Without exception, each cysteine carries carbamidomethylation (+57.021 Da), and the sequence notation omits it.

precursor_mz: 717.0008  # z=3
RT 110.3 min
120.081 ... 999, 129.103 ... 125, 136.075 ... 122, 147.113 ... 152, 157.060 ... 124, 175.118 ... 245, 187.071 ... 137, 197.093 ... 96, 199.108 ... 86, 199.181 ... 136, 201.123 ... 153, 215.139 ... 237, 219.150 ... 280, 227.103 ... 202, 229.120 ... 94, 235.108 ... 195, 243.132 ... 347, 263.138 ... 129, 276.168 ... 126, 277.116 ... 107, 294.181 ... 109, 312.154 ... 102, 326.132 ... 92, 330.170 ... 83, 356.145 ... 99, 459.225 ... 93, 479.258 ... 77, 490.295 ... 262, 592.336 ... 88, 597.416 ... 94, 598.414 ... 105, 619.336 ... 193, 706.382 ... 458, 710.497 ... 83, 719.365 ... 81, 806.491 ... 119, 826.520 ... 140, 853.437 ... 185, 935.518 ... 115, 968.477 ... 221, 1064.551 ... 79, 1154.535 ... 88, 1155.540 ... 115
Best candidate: IEIESFFEGEDFSETLTR, 0.99
Chemical formula: C96H141N21O35
Mass error: -4.3 ppm
Matched intensity: 56%
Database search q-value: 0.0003
Source protein: Endoplasmic reticulum chaperone BiP (Hspa5, P06761)
Residues: 307-324
Stretches of unproven order: I1-E2, I3-F6, F7-E8, G9-E10, T15-L16
Peak assignments:
Imm-F: 120.081
y6: 706.382
b2: 243.132
y4: 490.295
y1: 175.118
a2: 215.139
y8: 968.477
int SF: 235.108
y5: 619.336
y7: 853.437
int EG: 187.071
y2: 276.168
y10 iso1: 1155.540
int FE: 277.116
y10: 1154.535
b6: 719.365

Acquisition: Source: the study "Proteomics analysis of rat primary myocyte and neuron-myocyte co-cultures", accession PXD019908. The sample originates from Rattus norvegicus. Conditions of this sample: material: neonatal cardiomyocyte and sympathetic neuron co-culture cells; treatment: co-culture with sympathetic stellate neurons. Protease for the digest: trypsin. Data were collected on Q Exactive.